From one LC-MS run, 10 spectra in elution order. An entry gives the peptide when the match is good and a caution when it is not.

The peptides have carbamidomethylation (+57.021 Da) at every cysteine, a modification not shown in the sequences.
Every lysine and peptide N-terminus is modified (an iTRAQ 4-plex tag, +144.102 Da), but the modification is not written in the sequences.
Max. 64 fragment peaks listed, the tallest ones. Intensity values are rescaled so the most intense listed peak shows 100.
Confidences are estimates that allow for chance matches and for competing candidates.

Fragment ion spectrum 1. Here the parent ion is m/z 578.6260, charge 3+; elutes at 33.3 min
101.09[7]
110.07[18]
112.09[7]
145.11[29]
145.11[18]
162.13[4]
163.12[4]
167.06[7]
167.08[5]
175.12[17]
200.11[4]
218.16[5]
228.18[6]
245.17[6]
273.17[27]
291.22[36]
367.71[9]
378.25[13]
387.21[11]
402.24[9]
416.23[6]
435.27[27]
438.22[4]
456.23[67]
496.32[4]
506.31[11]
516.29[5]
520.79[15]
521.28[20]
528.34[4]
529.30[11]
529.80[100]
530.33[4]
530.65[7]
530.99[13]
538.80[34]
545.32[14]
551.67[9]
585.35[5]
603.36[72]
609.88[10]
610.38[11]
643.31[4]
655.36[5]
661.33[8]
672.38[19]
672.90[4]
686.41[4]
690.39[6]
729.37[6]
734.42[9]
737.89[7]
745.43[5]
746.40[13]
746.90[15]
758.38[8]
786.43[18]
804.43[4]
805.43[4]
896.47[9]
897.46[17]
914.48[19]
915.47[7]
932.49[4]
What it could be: no peptide assigned
Precursor neutral mass: 1732.856 Da

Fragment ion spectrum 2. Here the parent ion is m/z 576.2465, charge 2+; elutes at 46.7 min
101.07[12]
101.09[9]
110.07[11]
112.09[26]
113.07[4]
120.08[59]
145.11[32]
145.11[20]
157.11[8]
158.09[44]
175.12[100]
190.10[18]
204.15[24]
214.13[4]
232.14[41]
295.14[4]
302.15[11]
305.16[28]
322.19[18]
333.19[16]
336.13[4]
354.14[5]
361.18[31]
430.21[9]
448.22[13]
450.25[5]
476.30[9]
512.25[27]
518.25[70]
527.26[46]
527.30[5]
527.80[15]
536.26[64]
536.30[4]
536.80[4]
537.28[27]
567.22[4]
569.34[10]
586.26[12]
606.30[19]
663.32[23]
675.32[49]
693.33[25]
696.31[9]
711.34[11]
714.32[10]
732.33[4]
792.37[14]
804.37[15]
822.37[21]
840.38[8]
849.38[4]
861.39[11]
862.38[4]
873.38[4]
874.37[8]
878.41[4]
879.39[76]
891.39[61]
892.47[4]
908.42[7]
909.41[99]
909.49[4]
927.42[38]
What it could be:
1) S[Phospho]SSM[Oxidation]SVTGR [outside chance, 30%]
2) SS[Phospho]SM[Oxidation]SVTGR [outside chance, 5%]
3) other [favoured, 65%]
The doubt is over which residue is modified.
Precursor neutral mass: 1150.478 Da
Marked peaks (top candidate):
  175.12 y1
  232.14 y2
  333.19 y3
  840.38 y8
  157.11 y1-18
  158.09 y1-17
  214.13 y2-18
  822.37 b7-98
  879.39 b8-98
  527.26 precursor-98^2
  112.09 immonium R-17
  145.11 whole tag

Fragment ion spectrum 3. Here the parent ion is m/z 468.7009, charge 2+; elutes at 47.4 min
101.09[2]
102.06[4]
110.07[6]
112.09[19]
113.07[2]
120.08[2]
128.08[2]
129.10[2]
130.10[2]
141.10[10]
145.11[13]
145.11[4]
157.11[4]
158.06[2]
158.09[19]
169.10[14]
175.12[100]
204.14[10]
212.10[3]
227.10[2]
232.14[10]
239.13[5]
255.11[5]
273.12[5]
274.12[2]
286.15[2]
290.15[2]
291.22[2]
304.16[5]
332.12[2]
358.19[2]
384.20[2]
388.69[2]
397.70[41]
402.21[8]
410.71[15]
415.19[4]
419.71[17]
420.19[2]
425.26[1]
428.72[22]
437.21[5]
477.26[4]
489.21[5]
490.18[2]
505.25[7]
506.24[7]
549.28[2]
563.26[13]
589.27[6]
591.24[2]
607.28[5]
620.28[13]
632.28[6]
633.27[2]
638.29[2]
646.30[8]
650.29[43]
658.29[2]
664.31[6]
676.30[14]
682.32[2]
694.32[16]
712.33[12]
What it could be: none found
Precursor neutral mass: 935.387 Da

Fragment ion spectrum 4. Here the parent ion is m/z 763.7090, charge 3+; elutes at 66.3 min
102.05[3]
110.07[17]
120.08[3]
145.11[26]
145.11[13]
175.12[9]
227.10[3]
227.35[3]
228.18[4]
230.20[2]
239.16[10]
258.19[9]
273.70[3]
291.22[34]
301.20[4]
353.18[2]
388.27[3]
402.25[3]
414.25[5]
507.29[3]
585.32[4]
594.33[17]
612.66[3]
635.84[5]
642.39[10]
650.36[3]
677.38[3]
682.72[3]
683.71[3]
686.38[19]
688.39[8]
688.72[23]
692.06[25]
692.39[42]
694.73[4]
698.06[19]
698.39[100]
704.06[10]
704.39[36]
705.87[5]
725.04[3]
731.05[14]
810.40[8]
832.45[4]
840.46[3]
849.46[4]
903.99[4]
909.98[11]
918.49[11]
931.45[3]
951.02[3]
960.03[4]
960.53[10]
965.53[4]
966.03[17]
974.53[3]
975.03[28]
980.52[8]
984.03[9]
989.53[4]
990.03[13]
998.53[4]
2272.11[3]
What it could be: unidentified
Precursor neutral mass: 2288.105 Da

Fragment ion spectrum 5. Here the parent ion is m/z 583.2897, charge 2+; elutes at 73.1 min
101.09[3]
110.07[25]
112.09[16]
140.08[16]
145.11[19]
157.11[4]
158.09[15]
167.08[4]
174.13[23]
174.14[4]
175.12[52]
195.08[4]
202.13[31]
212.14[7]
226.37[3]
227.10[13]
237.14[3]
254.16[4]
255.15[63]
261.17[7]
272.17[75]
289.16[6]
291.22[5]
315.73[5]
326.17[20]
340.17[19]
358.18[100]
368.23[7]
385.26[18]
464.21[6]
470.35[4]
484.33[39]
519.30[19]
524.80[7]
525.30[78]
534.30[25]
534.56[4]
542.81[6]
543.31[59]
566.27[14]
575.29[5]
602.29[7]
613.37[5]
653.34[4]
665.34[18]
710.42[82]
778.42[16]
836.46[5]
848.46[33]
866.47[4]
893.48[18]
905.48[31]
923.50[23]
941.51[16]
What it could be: none found
Precursor neutral mass: 1164.565 Da

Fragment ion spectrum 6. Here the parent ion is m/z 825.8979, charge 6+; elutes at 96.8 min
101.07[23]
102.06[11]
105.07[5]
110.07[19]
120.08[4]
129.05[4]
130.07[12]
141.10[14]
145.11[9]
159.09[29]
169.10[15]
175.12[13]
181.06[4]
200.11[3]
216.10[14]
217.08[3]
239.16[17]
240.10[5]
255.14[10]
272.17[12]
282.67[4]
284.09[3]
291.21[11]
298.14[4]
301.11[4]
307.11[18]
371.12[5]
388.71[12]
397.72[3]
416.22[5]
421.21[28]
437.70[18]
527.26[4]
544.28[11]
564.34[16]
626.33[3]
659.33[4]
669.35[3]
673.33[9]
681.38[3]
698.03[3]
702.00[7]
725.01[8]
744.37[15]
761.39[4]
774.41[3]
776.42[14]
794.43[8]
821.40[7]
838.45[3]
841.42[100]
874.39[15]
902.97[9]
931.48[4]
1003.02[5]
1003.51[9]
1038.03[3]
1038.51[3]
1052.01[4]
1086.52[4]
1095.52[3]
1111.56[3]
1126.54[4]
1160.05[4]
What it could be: unidentified
Precursor neutral mass: 4949.344 Da

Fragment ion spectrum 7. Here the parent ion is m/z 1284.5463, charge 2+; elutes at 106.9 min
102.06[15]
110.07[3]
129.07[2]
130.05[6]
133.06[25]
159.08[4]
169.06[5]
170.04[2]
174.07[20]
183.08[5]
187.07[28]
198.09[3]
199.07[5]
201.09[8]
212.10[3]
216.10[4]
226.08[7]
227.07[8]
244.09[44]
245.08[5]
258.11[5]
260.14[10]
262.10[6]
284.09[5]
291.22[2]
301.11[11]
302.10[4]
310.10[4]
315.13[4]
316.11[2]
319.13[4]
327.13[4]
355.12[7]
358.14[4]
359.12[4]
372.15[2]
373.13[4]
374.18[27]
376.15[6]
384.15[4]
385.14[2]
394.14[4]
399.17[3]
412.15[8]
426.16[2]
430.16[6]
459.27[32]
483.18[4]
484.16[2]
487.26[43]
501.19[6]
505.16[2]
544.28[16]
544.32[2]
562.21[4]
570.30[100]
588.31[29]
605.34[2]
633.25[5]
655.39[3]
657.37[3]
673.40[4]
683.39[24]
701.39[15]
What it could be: unassigned
Precursor neutral mass: 2567.078 Da

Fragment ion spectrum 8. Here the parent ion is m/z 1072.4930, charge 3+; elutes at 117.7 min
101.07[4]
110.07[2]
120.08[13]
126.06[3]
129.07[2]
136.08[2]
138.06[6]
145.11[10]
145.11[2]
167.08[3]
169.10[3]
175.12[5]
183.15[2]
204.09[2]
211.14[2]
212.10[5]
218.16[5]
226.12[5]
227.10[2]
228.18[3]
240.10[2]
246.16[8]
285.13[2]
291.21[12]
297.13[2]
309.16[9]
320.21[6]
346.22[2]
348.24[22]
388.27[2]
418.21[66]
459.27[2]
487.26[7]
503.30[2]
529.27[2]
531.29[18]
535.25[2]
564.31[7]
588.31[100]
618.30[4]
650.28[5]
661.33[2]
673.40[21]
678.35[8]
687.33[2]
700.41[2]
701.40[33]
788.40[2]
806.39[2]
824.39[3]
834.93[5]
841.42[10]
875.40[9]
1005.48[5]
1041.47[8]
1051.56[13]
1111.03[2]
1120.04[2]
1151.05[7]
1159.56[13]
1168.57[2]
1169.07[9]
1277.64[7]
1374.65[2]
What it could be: no confident match
Precursor neutral mass: 3214.457 Da

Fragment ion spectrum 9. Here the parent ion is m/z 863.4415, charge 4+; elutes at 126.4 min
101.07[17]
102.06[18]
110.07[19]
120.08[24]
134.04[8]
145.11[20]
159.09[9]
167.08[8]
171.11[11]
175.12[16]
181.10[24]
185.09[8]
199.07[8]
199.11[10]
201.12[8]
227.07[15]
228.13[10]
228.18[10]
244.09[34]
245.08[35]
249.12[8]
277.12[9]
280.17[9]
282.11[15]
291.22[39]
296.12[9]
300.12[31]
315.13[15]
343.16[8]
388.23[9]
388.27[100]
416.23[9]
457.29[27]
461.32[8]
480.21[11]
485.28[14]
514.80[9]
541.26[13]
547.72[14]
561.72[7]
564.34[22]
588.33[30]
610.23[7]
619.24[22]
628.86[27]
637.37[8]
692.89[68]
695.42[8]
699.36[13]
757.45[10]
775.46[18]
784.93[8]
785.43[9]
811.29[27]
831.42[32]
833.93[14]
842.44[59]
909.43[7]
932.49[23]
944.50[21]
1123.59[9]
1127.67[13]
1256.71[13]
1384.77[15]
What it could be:
1) DGVSKPVGVEQPSDPT[Phospho]VQDALLDQMSPK via the M+1 peak [probable, 90%]
Monoisotopic mass: 3448.7162 Da | Cleavages seen: 10 of 27 | Precursor neutral mass: 3449.737 Da (M+1 peak)
Marked peaks:
  291.22 y1
  388.27 y2
  416.23 b3
  775.46 b5
  388.23 b5^2
  514.80 b8^2
  1127.67 b9
  564.34 b9^2
  1256.71 b10
  628.86 b10^2
  1384.77 b11
  692.89 b11^2
  784.93 b13^2
  842.44 b14^2
  457.29 y3-18
  588.33 y4-18
  831.42 y6-18
  944.50 y7-18
  757.45 b5-18
  833.93 b14-17^2
  932.49 b16-98^2
  167.08 int(PS-18)
  185.09 int(PS)
  228.13 int(VQ)
  244.09 int(QD)
  282.11 int(PSD-18)
  300.12 int(PSD)
  315.13 int(QDA)
  343.16 int(VQD)
  101.07 immonium Q
  102.06 immonium E
  145.11 whole tag
  785.43 b13^2 isotope

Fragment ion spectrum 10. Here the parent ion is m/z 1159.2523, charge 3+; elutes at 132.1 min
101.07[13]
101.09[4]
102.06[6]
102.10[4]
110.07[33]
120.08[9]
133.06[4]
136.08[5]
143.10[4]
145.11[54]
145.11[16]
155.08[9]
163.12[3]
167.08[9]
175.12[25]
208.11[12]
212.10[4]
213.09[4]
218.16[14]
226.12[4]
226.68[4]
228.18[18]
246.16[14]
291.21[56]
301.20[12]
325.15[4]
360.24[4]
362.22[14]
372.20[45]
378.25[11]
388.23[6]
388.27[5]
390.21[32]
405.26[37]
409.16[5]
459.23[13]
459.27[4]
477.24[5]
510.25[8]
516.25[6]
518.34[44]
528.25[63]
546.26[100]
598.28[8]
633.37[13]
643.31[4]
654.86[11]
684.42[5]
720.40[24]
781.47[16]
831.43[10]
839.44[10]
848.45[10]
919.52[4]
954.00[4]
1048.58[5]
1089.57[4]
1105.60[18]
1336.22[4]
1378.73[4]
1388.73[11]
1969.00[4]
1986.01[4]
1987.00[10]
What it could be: no reliable match
Precursor neutral mass: 3474.735 Da

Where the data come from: Sample species: Mus musculus. Conditions of this sample: material: primary astrocytes; extract: singly phosphorylated peptides; fraction: 2. Protein digestion was performed with trypsin. Source instrument: Q Exactive.